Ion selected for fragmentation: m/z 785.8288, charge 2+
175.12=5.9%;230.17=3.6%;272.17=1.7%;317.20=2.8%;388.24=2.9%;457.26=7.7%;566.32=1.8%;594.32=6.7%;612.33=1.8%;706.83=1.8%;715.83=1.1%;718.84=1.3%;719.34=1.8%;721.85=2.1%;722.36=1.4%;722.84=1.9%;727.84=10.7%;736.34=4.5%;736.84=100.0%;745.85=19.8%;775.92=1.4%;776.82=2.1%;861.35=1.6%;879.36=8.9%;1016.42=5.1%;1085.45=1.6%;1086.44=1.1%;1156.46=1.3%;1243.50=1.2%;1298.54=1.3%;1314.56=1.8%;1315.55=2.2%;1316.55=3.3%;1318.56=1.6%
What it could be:
1. [+229.1629]-SAS[+79.9663]HPGSC[+57.0215]SSER (prob. 0.90)
Modified residues: a TMT 6/10/11-plex tag on the N-terminus, phosphorylation on S3 and carbamidomethylation on C8; Chemical formula: C55[13C]4H97N19[15N]O26PS; Theoretical neutral mass: 1569.6446 Da; Mass error: -1.0 ppm; Bonds covered: 5 of 11; From protein: Pleckstrin homology domain-containing family A member 3 (Plekha3, Q9ERS4); Species: Mus musculus; Observed mass: 1569.643 Da; Residues the ladder does not order: P5-E11
Fragment annotation:
175.12=5.9% y_1;230.17=3.6% tag ion;272.17=1.7% ?;317.20=2.8% b_1;388.24=2.9% b_2;457.26=7.7% b_3-H3PO4;566.32=1.8% ?;594.32=6.7% b_4-H3PO4;612.33=1.8% ?;706.83=1.8% ?;715.83=1.1% ?;718.84=1.3% ?;719.34=1.8% ?;721.85=2.1% ?;722.36=1.4% ?;722.84=1.9% ?;727.84=10.7% ?;736.34=4.5% ?;736.84=100.0% precursor-H3PO4++;745.85=19.8% ?;775.92=1.4% ?;776.82=2.1% precursor-H2O++;861.35=1.6% y_8-H2O;879.36=8.9% y_8;1016.42=5.1% y_9;1085.45=1.6% y_10-H3PO4;1086.44=1.1% ?;1156.46=1.3% ?;1243.50=1.2% ?;1298.54=1.3% ?;1314.56=1.8% ?;1315.55=2.2% ?;1316.55=3.3% ?;1318.56=1.6% ?

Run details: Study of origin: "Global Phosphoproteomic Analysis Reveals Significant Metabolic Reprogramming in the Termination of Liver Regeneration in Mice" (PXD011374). Sample species: Mus musculus. Liver lysed in 8 M urea, reduced, alkylated and trypsin-digested. Peptides TMT-labelled and pooled, fractionated by high-pH reverse-phase HPLC into 12 fractions, IMAC phosphopeptide enrichment, then LC-MS/MS on a Q Exactive Plus. Conditions of this sample: material: liver; extract: phosphopeptides (IMAC enrichment). Enzyme: trypsin. Spectra were acquired by HCD fragmentation; the instrument was Q Exactive Plus.